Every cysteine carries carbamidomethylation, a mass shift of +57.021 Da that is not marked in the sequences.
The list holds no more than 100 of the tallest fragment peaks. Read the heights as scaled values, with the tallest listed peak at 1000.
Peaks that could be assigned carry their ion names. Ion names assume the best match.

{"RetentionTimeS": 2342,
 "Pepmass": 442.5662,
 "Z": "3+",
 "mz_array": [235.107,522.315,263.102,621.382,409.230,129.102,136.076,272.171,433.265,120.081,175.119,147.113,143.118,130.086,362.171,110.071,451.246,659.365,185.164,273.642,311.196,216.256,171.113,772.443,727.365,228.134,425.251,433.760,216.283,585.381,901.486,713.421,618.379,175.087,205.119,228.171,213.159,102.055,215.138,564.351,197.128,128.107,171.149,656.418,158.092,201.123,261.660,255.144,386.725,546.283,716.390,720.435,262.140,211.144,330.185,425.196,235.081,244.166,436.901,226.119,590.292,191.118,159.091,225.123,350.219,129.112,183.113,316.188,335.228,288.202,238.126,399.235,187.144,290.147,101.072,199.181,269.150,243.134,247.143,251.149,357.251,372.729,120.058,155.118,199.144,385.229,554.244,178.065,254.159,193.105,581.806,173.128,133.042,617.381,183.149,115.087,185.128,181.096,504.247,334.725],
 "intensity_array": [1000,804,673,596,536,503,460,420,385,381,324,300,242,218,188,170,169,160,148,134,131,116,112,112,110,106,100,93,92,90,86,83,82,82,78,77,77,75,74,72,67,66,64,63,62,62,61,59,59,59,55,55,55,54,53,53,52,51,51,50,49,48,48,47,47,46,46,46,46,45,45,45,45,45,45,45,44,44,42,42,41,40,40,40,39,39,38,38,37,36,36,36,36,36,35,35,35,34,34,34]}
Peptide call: no reliable match
Observed mass: 1324.677 Da

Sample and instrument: Biological source: Mus musculus. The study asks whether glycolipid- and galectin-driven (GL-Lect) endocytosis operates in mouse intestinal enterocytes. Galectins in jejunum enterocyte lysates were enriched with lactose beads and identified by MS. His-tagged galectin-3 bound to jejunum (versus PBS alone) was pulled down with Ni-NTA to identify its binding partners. Protease for the digest: trypsin. The fragmentation method was HCD.